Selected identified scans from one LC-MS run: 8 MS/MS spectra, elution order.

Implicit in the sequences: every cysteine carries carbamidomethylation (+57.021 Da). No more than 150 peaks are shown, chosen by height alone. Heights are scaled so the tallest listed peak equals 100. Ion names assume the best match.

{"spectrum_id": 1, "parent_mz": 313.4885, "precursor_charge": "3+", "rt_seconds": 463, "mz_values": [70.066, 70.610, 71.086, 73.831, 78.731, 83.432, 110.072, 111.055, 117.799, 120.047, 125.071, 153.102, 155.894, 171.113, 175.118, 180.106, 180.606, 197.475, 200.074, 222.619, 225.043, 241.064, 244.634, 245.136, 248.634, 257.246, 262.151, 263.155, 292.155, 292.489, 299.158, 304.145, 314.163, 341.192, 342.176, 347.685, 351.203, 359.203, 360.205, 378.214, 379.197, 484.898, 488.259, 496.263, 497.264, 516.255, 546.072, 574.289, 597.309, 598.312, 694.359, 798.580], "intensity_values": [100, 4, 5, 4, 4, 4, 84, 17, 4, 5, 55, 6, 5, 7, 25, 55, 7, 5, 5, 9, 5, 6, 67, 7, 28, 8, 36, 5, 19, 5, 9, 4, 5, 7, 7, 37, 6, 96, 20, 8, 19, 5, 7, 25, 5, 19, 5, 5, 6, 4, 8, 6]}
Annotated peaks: 70.066 Imm-P, 110.072 Imm-H, 120.047 a1, 175.118 y1, 180.106 y3 2+, 180.606 y3 2+ M+1, 248.634 y4 2+, 262.151 y2, 263.155 y2 M+1, 292.155 precursor-CH4SO 3+, 292.489 precursor-CH4SO 3+ M+1, 299.158 y5 2+, 341.192 y3-H2O, 342.176 y3-NH3, 347.685 y6 2+, 359.203 y3, 360.205 y3 M+1, 379.197 b4-CH4SO, 496.263 y4, 497.264 y4 M+1, 516.255 b5-CH4SO, 597.309 y5, 598.312 y5 M+1, 694.359 y6
Best match: M(+15.99)PPTHPSR (99%)

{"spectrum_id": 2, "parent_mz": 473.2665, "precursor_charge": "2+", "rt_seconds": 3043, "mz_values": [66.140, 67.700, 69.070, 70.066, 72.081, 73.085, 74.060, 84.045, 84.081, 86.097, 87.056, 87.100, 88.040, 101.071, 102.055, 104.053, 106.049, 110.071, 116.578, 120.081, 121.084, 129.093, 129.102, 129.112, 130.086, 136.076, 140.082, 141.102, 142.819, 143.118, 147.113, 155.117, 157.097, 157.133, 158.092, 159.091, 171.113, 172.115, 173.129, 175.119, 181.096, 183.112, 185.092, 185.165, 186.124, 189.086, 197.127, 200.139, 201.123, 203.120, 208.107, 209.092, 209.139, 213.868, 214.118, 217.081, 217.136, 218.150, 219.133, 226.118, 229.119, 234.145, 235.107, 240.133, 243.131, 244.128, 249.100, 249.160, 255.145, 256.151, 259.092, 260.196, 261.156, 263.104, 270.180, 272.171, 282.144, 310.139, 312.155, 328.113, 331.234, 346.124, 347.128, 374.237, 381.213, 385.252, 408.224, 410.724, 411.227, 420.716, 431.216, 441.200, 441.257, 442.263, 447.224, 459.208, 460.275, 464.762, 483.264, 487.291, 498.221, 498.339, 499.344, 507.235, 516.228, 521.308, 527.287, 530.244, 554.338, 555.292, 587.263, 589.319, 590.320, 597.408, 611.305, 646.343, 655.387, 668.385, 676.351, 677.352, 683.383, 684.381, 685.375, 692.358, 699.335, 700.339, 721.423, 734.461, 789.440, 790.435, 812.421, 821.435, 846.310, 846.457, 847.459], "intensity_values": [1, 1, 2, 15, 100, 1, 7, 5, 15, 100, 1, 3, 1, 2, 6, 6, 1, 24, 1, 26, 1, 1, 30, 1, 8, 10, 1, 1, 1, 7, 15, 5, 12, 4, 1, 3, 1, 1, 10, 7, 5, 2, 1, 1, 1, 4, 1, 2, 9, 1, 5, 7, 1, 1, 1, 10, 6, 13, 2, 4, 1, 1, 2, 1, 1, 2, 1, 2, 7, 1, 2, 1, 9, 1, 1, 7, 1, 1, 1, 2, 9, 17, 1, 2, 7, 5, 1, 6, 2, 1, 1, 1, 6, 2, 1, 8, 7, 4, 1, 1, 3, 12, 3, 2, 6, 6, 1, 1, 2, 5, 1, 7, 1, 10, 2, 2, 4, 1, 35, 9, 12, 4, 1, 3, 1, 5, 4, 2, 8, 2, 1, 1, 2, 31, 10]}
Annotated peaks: 72.081 Imm-V, 73.085 Imm-V M+1, 84.045 Imm-E-H2O, 84.081 Imm-K-NH3, 86.097 Imm-L/I, 87.100 Imm-L/I M+1, 102.055 Imm-E, 129.102 a2, 130.086 y1-NH3, 143.118 int. GI-CO, 147.113 y1, 157.097 b2, 171.113 int. GI, 189.086 int. SE-CO, 200.139 y2-H2O, 201.123 y2-NH3, 217.081 int. SE, 218.150 y2, 259.092 int. EE, 270.180 b3, 328.113 int. SEE-H2O, 331.234 y3, 346.124 int. SEE, 347.128 int. SEE M+1, 442.263 y4-H2O, 459.208 int. ISEE, 460.275 y4, 589.319 y5, 590.320 y5 M+1, 676.351 y6, 677.352 y6 M+1, 789.440 y7, 846.457 y8, 847.459 y8 M+1
Best match: VGISEEIAK (99%)

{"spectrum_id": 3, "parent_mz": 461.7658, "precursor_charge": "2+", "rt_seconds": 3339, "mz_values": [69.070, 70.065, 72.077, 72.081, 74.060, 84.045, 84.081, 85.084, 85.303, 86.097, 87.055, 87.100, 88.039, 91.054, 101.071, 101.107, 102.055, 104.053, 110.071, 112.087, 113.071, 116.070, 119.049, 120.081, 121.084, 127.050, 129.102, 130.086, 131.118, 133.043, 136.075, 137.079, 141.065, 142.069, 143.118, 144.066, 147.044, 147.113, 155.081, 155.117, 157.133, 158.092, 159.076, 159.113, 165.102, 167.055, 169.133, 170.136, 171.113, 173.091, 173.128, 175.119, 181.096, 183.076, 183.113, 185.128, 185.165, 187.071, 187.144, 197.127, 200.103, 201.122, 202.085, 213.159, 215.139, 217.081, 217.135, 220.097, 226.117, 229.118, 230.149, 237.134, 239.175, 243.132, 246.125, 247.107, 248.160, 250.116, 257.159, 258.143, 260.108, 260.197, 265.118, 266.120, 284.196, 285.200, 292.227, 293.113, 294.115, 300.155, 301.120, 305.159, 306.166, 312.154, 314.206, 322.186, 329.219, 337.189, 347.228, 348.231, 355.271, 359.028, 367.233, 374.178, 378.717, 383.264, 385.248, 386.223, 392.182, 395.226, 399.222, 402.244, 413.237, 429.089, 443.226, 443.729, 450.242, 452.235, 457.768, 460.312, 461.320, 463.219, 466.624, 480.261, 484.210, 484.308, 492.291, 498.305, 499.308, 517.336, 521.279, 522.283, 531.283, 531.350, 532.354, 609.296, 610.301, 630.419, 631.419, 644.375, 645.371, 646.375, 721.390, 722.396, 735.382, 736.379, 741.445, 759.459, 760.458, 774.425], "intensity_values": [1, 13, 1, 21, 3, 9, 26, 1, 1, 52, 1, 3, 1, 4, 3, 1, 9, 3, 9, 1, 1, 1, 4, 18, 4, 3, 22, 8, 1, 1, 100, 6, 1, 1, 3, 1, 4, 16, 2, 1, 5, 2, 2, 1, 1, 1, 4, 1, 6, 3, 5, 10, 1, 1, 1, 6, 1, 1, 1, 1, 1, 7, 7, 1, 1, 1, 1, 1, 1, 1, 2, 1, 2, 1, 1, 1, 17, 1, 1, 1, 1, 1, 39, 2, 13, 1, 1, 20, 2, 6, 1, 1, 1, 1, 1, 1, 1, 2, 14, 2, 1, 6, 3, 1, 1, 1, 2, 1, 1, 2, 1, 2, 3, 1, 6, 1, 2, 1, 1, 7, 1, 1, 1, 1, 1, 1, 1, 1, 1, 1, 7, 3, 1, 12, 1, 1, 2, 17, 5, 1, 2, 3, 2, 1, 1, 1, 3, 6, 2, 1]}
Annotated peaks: 72.081 Imm-V, 74.060 Imm-T, 84.045 Imm-E-H2O, 84.081 Imm-K-NH3, 85.084 Imm-K-NH3 M+1, 86.097 Imm-L/I, 87.100 Imm-L/I M+1, 101.107 Imm-K, 102.055 Imm-E, 129.102 y1-H2O, 130.086 y1-NH3, 136.075 Imm-Y, 137.079 Imm-Y M+1, 143.118 int. VA-CO, 147.113 y1, 157.133 int. AI-CO, 171.113 int. VA, 173.128 int. VT-CO, 183.113 int. VT-H2O, 185.128 int. AI, 185.165 int. IV-CO, 201.122 int. VT, 213.159 int. IV, 229.118 int. EV, 230.149 y2-H2O, 248.160 y2, 265.118 a2, 266.120 a2 M+1, 284.196 int. VAI, 285.200 int. VAI M+1, 293.113 b2, 294.115 b2 M+1, 300.155 int. EVA, 314.206 int. IVT, 329.219 y3-H2O, 347.228 y3, 348.231 y3 M+1, 383.264 int. VAIV, 392.182 b3, 413.237 int. EVAI, 531.350 y5, 532.354 y5 M+1, 630.419 y6, 631.419 y6 M+1, 741.445 y7-H2O, 759.459 y7, 760.458 y7 M+1
Best match: YEVAIVTK (99%)

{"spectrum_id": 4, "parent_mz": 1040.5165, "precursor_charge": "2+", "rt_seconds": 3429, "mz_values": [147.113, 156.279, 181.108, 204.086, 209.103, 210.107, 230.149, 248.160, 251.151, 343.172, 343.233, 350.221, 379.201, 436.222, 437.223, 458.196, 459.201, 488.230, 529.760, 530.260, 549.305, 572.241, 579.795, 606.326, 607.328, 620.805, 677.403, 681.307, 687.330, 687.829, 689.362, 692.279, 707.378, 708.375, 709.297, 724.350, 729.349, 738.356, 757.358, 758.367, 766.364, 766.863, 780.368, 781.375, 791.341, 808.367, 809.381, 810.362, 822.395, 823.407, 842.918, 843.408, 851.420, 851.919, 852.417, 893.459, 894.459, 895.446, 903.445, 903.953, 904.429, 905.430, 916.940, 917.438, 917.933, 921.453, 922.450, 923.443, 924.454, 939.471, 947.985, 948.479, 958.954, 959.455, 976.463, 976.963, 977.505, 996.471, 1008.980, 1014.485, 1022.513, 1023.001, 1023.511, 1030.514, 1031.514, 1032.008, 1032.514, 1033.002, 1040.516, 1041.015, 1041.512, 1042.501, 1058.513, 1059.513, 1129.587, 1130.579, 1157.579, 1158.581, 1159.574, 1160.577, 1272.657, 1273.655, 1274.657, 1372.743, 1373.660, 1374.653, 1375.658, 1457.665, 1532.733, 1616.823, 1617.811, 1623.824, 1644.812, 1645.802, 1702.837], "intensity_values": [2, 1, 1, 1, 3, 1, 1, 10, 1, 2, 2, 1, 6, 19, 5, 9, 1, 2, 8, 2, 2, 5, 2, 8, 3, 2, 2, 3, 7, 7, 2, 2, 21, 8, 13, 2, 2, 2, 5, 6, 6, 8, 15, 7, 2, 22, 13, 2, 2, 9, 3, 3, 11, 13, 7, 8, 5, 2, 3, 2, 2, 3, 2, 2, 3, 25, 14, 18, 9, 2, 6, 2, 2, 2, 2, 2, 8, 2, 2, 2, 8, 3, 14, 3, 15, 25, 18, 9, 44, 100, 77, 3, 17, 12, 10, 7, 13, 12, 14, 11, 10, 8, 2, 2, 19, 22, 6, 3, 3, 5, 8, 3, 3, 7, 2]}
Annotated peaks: 147.113 y1, 230.149 y2-H2O, 248.160 y2, 251.151 int. LH, 343.172 b3, 350.221 int. HVL, 379.201 y3, 436.222 y4, 437.223 y4 M+1, 458.196 b4, 459.201 b4 M+1, 529.760 b9 2+, 530.260 b9 2+ M+1, 549.305 y5, 572.241 b5, 606.326 y6, 607.328 y6 M+1, 620.805 b11-H2O 2+, 681.307 a6, 687.330 b12 2+, 687.829 b12 2+ M+1, 689.362 y7-H2O, 692.279 b6-NH3, 707.378 y7, 709.297 b6, 729.349 b13-NH3 2+, 757.358 b14-H2O 2+, 766.364 b14 2+, 766.863 b14 2+ M+1, 780.368 a7, 781.375 a7 M+1, 791.341 b7-NH3, 808.367 b7, 822.395 y8, 851.420 b16 2+, 851.919 b16 2+ M+1, 852.417 b16 2+ M+2, 893.459 a8, 894.459 a8 M+1, 903.445 b8-H2O, 904.429 b8-NH3, 905.430 y9-H2O, 916.940 b17 2+, 917.438 b17 2+ M+1, 917.933 b17 2+ M+2, 921.453 b8, 922.450 b8 M+1, 923.443 y9, 924.454 y9 M+1, 958.954 b18-NH3 2+, 959.455 b18-NH3 2+ M+1, 996.471 y18-NH3 2+, 1022.513 y10, 1030.514 a9, 1031.514 precursor-H2O 2+, 1032.008 precursor-NH3 2+, 1032.514 precursor-NH3 2+ M+1, 1040.516 precursor 2+, 1041.015 precursor 2+ M+1, 1041.512 precursor 2+ M+2, 1058.513 b9, 1059.513 b9 M+1, 1129.587 a10, 1157.579 b10, 1158.581 b10 M+1, 1159.574 y11, 1160.577 y11 M+1, 1272.657 y12, 1273.655 y12 M+1, 1274.657 y12 M+2, 1373.660 b12, 1374.653 b12 M+1, 1375.658 b12 M+2, 1457.665 b13-NH3, 1644.812 b15
Best match: ADRDNHVLHVTDTGIGMTK (99%)

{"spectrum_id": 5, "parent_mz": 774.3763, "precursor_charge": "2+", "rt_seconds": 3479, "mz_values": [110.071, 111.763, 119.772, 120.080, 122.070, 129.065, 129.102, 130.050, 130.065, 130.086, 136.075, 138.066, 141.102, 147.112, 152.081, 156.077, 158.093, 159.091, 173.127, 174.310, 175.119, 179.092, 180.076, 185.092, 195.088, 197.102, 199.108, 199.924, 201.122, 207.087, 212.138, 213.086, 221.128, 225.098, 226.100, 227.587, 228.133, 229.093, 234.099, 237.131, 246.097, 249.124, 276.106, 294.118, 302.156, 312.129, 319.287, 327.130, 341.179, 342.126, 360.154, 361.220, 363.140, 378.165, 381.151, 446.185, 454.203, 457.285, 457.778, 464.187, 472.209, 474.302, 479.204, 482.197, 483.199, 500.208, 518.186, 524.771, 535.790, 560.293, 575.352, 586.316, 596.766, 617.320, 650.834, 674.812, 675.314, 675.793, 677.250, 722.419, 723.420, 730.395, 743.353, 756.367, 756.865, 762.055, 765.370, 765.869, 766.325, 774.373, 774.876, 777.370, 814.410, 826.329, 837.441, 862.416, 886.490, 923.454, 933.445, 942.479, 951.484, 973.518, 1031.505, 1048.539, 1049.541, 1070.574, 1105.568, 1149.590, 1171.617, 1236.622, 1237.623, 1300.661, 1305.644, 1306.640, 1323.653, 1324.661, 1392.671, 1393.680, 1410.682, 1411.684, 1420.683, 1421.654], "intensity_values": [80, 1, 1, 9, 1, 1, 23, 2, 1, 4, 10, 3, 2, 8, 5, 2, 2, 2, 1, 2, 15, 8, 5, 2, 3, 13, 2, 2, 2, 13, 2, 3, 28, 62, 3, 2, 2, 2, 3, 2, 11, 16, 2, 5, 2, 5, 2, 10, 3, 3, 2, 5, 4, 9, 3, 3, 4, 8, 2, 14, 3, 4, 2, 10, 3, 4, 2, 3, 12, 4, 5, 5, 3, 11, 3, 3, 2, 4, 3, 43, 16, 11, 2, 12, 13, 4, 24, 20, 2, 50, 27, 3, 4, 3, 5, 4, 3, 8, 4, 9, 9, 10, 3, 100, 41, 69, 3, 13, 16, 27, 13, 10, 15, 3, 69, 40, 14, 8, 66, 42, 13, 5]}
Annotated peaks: 110.071 Imm-H, 120.080 Imm-F, 158.093 y1-NH3, 173.127 int. LS-CO, 175.119 y1, 197.102 a2, 199.108 int. TP, 201.122 int. LS, 207.087 b2-H2O, 221.128 int. FT-CO, 225.098 b2, 226.100 b2 M+1, 249.124 int. FT, 294.118 b3-H2O, 312.129 b3, 327.130 int. PND, 361.220 y3, 381.151 b4-H2O, 474.302 y4, 482.197 b5-H2O, 483.199 b5-H2O M+1, 500.208 b5, 524.771 y9 2+, 575.352 y5, 722.419 y6, 723.420 y6 M+1, 765.370 precursor-H2O 2+, 765.869 precursor-H2O 2+ M+1, 774.373 precursor 2+, 774.876 precursor 2+ M+1, 826.329 b8, 837.441 y7, 951.484 y8, 1031.505 y9-NH3, 1048.539 y9, 1049.541 y9 M+1, 1149.590 y10, 1236.622 y11, 1237.623 y11 M+1, 1305.644 y12-H2O, 1306.640 y12-H2O M+1, 1323.653 y12, 1324.661 y12 M+1, 1392.671 y13-H2O, 1393.680 y13-H2O M+1, 1410.682 y13, 1411.684 y13 M+1
Best match: HSSSTPNDFTLSVR (99%)

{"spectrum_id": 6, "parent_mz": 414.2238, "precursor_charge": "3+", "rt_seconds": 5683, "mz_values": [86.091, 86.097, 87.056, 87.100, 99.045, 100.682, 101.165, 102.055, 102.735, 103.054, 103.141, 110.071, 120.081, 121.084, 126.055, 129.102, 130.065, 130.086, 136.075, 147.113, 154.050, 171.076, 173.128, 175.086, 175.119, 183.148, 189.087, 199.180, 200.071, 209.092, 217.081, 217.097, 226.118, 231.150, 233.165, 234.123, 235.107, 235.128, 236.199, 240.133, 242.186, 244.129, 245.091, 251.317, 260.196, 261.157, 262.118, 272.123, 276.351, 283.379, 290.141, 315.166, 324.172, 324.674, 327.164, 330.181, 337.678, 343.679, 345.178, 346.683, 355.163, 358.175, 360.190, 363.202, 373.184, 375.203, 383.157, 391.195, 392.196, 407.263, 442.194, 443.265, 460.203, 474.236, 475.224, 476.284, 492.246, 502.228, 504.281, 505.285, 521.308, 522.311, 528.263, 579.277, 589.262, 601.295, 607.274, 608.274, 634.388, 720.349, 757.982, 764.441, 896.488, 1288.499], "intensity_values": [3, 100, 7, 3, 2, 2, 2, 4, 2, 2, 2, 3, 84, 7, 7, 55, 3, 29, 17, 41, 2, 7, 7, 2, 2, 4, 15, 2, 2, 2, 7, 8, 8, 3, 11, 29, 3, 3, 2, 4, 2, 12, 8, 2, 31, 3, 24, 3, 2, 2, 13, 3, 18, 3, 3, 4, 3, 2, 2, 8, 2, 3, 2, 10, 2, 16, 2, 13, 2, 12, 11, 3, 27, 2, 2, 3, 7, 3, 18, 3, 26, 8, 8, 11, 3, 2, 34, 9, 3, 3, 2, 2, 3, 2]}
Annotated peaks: 86.097 Imm-L/I, 87.056 Imm-N, 87.100 Imm-L/I M+1, 102.055 Imm-E, 120.081 Imm-F, 121.084 Imm-F M+1, 129.102 y1-H2O, 130.086 y1-NH3, 147.113 y1, 189.087 a2, 217.081 b2, 234.123 int. NF-CO, 235.128 int. NF-CO M+1, 242.186 y2-H2O, 244.129 int. KD, 260.196 y2, 261.157 y4 2+, 262.118 int. NF, 327.164 b3-H2O, 345.178 b3, 375.203 int. FLN, 391.195 int. KDF, 392.196 int. KDF M+1, 407.263 y3, 442.194 b4-H2O, 460.203 b4, 504.281 y4-NH3, 505.285 y4-NH3 M+1, 521.308 y4, 522.311 y4 M+1, 579.277 a5, 589.262 b5-H2O, 607.274 b5, 608.274 b5 M+1, 634.388 y5, 720.349 b6, 764.441 y6-NH3, 896.488 y7
Best match: SEKDFLNFIK (99%)

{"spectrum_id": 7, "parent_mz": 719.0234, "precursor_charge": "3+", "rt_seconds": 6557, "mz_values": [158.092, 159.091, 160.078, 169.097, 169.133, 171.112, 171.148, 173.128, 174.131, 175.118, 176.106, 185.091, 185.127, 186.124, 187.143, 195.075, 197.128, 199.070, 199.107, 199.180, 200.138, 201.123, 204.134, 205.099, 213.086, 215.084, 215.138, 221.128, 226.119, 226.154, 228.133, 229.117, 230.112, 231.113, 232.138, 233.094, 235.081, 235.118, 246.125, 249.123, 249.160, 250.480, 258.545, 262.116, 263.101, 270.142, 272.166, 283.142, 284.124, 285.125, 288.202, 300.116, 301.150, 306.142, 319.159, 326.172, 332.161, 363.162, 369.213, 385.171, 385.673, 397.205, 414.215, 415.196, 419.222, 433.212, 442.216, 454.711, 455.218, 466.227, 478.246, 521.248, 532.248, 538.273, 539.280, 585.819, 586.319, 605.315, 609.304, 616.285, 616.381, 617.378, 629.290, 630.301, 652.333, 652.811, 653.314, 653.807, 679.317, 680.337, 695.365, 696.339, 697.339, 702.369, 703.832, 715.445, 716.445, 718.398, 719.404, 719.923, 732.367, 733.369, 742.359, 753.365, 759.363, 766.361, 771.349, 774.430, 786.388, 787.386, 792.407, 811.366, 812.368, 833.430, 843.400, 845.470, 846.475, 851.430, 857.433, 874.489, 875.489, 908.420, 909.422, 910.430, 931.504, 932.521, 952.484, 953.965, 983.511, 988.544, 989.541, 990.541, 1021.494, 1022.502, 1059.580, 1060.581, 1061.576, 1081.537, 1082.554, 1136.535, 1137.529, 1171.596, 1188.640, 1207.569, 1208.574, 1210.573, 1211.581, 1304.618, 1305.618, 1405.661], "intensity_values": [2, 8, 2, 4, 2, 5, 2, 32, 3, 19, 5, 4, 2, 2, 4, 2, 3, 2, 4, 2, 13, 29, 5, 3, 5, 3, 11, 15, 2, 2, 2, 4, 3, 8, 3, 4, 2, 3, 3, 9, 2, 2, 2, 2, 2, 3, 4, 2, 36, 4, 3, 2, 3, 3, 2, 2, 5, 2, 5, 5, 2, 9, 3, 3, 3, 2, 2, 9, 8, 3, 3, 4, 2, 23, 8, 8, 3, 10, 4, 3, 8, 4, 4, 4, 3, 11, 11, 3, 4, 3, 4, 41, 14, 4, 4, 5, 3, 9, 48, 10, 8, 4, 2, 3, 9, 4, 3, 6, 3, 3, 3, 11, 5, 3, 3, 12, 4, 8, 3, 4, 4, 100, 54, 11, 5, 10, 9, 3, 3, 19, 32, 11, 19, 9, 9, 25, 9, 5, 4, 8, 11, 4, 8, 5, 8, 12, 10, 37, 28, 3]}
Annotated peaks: 158.092 y1-NH3, 169.097 int. PA, 171.112 int. GL, 173.128 a2, 174.131 a2 M+1, 175.118 y1, 185.091 int. PD-CO, 187.143 int. LT-CO, 197.128 int. LT-H2O, 199.107 int. TP, 201.123 b2, 205.099 int. MT-CO, 213.086 int. PD, 215.084 int. MT-H2O, 215.138 int. LT, 221.128 int. TF-CO, 229.117 int. DL, 231.113 int. TF-H2O, 233.094 int. MT, 235.118 int. PH, 249.123 int. TF, 270.142 int. TPA, 284.124 int. PAD, 285.125 int. PAD M+1, 300.116 int. PDS, 306.142 int. TFG, 326.172 int. DLP, 332.161 b3, 369.213 int. GLTP, 385.171 int. TPAD, 397.205 int. PADL, 415.196 b4-H2O, 433.212 b4, 454.711 y8 2+, 521.248 y4-NH3, 538.273 y4, 539.280 y4 M+1, 609.304 y5, 652.811 y12 2+, 653.314 y12 2+ M+1, 679.317 y6-NH3, 696.339 y6, 697.339 y6 M+1, 732.367 b7-H2O, 733.369 b7-H2O M+1, 811.366 y7, 812.368 y7 M+1, 833.430 b8-H2O, 851.430 b8, 908.420 y8, 909.422 y8 M+1, 910.430 y8 M+2, 1021.494 y9, 1022.502 y9 M+1, 1136.535 y10, 1137.529 y10 M+1, 1207.569 y11, 1304.618 y12, 1305.618 y12 M+1, 1405.661 y13
Best match: SLMTFGLTPADLPDSAPHER (99%)

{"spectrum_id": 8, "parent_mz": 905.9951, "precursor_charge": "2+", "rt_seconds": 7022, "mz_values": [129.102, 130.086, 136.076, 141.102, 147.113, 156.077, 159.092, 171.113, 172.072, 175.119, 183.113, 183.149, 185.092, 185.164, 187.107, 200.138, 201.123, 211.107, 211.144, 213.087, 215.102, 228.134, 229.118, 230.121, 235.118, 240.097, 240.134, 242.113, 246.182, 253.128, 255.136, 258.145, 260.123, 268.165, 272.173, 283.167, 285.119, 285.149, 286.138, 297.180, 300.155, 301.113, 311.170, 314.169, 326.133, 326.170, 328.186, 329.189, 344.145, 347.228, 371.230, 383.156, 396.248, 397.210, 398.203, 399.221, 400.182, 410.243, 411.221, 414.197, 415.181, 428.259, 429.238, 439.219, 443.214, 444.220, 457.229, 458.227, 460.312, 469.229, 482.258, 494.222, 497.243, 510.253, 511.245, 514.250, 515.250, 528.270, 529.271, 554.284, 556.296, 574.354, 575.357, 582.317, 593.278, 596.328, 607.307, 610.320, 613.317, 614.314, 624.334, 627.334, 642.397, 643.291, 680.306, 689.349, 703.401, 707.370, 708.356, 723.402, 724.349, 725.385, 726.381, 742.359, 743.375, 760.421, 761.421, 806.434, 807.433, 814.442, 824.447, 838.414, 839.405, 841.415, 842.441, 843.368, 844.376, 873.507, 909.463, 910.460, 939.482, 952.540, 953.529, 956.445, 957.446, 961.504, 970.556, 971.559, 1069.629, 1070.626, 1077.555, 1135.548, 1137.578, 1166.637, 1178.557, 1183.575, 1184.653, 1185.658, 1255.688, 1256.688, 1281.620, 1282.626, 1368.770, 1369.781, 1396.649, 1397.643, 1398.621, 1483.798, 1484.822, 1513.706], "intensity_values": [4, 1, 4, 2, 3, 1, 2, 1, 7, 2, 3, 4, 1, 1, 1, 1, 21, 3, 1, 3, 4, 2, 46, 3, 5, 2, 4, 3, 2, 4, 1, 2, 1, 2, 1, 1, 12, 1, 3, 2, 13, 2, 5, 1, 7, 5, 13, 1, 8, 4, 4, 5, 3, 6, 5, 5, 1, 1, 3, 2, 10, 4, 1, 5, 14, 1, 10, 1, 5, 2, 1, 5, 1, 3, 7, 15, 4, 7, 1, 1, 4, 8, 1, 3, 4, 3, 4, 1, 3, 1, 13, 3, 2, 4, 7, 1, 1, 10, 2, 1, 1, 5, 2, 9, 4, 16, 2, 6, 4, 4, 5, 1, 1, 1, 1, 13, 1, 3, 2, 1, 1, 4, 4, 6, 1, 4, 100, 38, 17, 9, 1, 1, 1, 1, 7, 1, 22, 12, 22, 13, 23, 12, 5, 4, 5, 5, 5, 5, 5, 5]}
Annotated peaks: 129.102 y1-H2O, 130.086 y1-NH3, 147.113 y1, 171.113 int. IG, 183.149 int. PI-CO, 187.107 int. VD-CO, 200.138 int. NL-CO, 201.123 a2, 211.107 b2-H2O, 211.144 int. PI, 215.102 int. VD, 228.134 int. NL, 229.118 b2, 230.121 b2 M+1, 246.182 y2, 268.165 int. PIG, 286.138 int. ADV, 300.155 int. DLA, 301.113 int. GEN, 326.133 int. EVD-H2O, 328.186 b3, 329.189 b3 M+1, 344.145 int. EVD, 347.228 y3, 397.210 int. PIGE, 399.221 int. VDLA, 414.197 int. IGEN, 415.181 int. DLAD, 443.214 b4, 444.220 b4 M+1, 457.229 int. EVDL, 458.227 int. ENLT, 460.312 y4, 556.296 b5, 574.354 y5, 575.357 y5 M+1, 624.334 int. PIGENL, 627.334 b6, 703.401 y6, 724.349 b7-H2O, 742.359 b7, 760.421 y7, 761.421 y7 M+1, 873.507 y8, 952.540 y9-H2O, 953.529 y9-NH3, 970.556 y9, 971.559 y9 M+1, 1069.629 y10, 1070.626 y10 M+1, 1166.637 y11-H2O, 1184.653 y11, 1185.658 y11 M+1, 1255.688 y12, 1256.688 y12 M+1, 1368.770 y13, 1369.781 y13 M+1, 1483.798 y14
Best match: VEVDLADVPIGENLTVK (99%)
Likely also present: IWDGYGCFGDTLPGVR, 2+, precursor 906.92. Ions: 175.119 y1, 428.259 y4, 642.397 y6, 814.442 y8, 961.504 y9, 1178.557 y11

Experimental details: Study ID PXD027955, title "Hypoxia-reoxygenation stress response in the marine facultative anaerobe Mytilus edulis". The biological material was derived from Mytilus edulis. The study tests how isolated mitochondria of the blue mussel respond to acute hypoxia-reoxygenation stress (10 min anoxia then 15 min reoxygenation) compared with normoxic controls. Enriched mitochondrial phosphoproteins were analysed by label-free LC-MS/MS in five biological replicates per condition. Recorded for this sample: material: digestive gland mitochondria; extract: phosphoprotein enrichment; treatment: hypoxia-reoxygenation (10 min anoxia, 15 min reoxygenation). For digestion, trypsin was used. Measured on Q Exactive.